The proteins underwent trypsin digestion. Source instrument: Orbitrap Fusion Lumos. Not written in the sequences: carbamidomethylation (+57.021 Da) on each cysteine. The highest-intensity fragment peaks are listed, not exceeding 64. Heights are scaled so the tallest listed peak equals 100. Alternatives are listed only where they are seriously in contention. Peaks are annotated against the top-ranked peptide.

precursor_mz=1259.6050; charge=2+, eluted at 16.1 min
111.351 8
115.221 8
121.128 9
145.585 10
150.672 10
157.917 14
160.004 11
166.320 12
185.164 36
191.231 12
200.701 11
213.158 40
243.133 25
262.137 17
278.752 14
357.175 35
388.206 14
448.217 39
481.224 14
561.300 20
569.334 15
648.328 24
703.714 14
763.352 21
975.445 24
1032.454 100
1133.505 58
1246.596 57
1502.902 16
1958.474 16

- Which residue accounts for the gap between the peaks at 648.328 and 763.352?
  A gap of 115.024 fits aspartate (D), residue mass 115.027.

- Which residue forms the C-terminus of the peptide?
  It is lysine (K).

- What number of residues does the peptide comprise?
  Residues: 22.

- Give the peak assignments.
  262.137 [y2], 448.217 [y3], 561.300 [y4], 648.328 [y5], 763.352 [y6], 975.445 [y8], 1032.454 [y9], 1133.505 [y10], 1246.596 [y11], 213.158 [b2], 569.334 [b5], 185.164 [a2], 243.133 [int LE], 357.175 [int LEN]

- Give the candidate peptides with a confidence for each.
  LVLENLEDSCVLTGPDDSLWDK
ID confidence: confident, 99%
Also possible: none close

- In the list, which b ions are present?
  b2 and b5.

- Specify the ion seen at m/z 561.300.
  The annotation at m/z 561.300 is y4, which stands for the last 4 residues (LWDK), charge 1+.